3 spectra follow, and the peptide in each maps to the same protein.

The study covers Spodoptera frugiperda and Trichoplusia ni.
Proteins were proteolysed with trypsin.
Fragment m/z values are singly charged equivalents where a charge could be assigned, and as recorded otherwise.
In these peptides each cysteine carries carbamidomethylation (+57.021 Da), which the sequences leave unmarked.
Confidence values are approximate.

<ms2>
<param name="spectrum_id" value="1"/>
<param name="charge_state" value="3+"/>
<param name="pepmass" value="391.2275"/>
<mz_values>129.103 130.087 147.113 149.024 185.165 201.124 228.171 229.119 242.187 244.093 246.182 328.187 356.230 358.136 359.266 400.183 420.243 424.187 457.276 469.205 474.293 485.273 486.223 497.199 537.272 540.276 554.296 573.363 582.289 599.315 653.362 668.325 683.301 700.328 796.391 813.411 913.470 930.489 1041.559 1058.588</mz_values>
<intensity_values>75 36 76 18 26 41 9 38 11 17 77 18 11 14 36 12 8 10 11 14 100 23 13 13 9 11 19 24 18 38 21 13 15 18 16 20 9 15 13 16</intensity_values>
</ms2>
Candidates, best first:
1) LKNENVDIVK 0.99
Peaks accounted for: {"147.113": "y1 +K", "246.182": "y2 +V", "359.266": "y3 +I", "474.293": "y4 +D", "573.363": "y5 +V", "930.489": "y8 +NEN", "1058.588": "y9 +K", "242.187": "b2 +LK", "356.230": "b3 +N", "485.273": "b4 +E", "599.315": "b5 +N", "813.411": "b7 +VD", "129.103": "y1-H2O", "130.087": "y1-NH3", "228.171": "y2-H2O", "913.470": "y8-NH3", "1041.559": "y9-NH3", "582.289": "b5-NH3", "796.391": "b7-NH3", "457.276": "a4", "201.124": "internal-DI-CO", "229.119": "internal-DI", "244.093": "internal-NE", "328.187": "internal-VDI", "358.136": "internal-NEN"}

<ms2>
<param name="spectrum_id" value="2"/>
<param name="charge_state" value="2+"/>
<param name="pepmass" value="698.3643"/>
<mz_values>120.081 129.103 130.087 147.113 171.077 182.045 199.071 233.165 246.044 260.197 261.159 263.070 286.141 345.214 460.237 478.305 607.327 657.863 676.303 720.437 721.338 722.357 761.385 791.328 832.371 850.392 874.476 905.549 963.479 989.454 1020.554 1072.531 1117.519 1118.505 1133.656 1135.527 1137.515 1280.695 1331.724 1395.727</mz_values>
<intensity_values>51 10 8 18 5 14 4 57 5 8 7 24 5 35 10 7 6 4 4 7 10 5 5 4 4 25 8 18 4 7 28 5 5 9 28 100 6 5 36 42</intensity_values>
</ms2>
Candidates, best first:
1) DM[Oxidation]LDGKLEAFIK 0.99
Peaks accounted for: {"147.113": "y1 +K", "260.197": "y2 +I", "478.305": "y4 +AF", "720.437": "y6 +LE", "905.549": "y8 +GK", "1133.656": "y10 +LD", "1280.695": "y11 +M[Oxidation]", "263.070": "b2 +DM[Oxidation]", "676.303": "b6", "989.454": "b9 +LEA", "129.103": "y1-H2O", "130.087": "y1-NH3", "199.071": "b2-CH4SO", "1072.531": "b10-CH4SO", "1118.505": "b10-H2O", "1395.727": "precursor", "286.141": "internal-LDG", "120.081": "immonium F"}

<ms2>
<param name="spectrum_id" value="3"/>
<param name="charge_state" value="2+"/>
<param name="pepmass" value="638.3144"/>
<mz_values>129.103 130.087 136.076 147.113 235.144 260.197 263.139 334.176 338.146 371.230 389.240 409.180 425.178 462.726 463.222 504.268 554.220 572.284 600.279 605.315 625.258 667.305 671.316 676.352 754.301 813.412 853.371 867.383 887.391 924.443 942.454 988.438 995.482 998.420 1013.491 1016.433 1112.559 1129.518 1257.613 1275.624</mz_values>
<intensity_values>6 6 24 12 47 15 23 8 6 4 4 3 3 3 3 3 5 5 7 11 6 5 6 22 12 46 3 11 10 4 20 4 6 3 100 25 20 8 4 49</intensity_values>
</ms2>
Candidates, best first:
1) YVAEHATDELK 0.99
Peaks accounted for: {"147.113": "y1 +K", "260.197": "y2 +L", "389.240": "y3 +E", "504.268": "y4 +D", "605.315": "y5 +T", "676.352": "y6 +A", "813.412": "y7 +H", "942.454": "y8 +E", "1013.491": "y9 +A", "1112.559": "y10 +V", "263.139": "b2 +YV", "334.176": "b3 +A", "463.222": "b4 +E", "600.279": "b5 +H", "671.316": "b6 +A", "887.391": "b8 +TD", "1016.433": "b9 +E", "1129.518": "b10 +L", "129.103": "y1-H2O", "130.087": "y1-NH3", "371.230": "y3-H2O", "924.443": "y8-H2O", "462.726": "y8-H2O^2", "995.482": "y9-H2O", "998.420": "b9-H2O", "235.144": "a2", "572.284": "a5", "988.438": "a9", "1275.624": "precursor", "338.146": "internal-AEH", "425.178": "internal-HATD", "136.076": "immonium Y"}

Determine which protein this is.
Protein disulfide-isomerase (LOC113501793, A0A7E5WEJ6, Trichoplusia ni).

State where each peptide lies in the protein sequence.
DMLDGKLEAFIK (343-354), LKNENVDIVK (411-420), YVAEHATDELK (467-477).

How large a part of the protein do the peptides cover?
The covered part amounts to 33 of 490 residues (7%).